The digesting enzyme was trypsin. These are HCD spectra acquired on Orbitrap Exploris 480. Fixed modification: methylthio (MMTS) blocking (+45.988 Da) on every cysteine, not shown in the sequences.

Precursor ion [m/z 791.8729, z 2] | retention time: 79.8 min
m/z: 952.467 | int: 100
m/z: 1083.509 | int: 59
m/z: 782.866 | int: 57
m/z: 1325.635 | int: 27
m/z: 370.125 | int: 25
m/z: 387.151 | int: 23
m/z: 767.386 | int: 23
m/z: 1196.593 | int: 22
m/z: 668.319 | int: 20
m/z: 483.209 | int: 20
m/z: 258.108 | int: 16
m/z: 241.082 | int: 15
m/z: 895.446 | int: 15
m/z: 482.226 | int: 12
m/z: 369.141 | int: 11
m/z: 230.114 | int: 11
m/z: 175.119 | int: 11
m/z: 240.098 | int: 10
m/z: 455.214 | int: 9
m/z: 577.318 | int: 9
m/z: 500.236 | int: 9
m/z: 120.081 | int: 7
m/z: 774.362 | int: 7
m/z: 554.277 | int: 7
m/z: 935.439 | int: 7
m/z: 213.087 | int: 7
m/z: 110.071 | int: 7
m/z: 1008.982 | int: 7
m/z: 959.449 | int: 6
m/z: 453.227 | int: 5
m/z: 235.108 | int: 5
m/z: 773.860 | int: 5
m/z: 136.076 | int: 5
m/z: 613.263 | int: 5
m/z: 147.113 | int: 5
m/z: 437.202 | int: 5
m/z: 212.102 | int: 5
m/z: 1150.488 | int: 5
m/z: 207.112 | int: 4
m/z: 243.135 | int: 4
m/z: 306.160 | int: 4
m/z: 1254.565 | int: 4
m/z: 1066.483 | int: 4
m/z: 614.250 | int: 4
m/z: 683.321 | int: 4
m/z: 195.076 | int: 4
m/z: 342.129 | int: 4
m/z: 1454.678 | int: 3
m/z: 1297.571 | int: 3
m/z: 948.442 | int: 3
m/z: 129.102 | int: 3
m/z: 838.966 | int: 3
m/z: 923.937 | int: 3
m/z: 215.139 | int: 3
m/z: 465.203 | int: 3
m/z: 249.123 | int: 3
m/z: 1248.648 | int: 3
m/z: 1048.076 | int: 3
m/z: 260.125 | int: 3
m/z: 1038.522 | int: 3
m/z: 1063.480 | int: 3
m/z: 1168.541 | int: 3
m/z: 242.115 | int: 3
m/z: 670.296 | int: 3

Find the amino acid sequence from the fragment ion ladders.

Precursor m/z 791.8729, charge 2+, neutral mass 1581.731 Da.

In the y series, reading runs from the C-terminus and begins at water plus a proton (19.018):
y1 175.119: +156.101 = R
y2 306.160: +131.041 = M
y3 453.227: +147.067 = F
y4 554.277: +101.050 = T
y5 668.319: +114.042 = N
y6 767.386: +99.067 = V
y7 895.446: +128.060 = Q
y8 952.467: +57.021 = G
y9 1083.509: +131.042 = M
y10 1196.593: +113.084 = L/I
y11 1325.635: +129.042 = E
y12 1454.678: +129.043 = E
MH+ exceeds the last y ion by 128.06, corresponding to Q

b series, read from the N-terminus, starting from a proton (1.007):
b2 258.108: +257.101 = maybe A + W, or E + Q; order not shown
b3 387.151: +129.043 = E
b4 500.236: +113.085 = L/I

The matching peptide is QEELMGQVNTFMR; 1581.728 Da is its calculated mass. These steps cannot tell L from I.

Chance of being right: 0.99
Peak labels: 175.119 y1, 306.160 y2, 453.227 y3, 554.277 y4, 668.319 y5, 767.386 y6, 895.446 y7, 952.467 y8, 1083.509 y9, 1196.593 y10, 1325.635 y11, 1454.678 y12, 258.108 b2, 387.151 b3, 500.236 b4, 935.439 y8-NH3, 1066.483 y9-NH3, 240.098 b2-H2O, 241.082 b2-NH3, 369.141 b3-H2O, 370.125 b3-NH3, 482.226 b4-H2O, 483.209 b4-NH3, 613.263 b5-H2O, 614.250 b5-NH3, 230.114 a2, 782.866 parent-H2O++, 215.139 int(EL-CO), 243.135 int(EL), 249.123 int(TF), 120.081 immonium F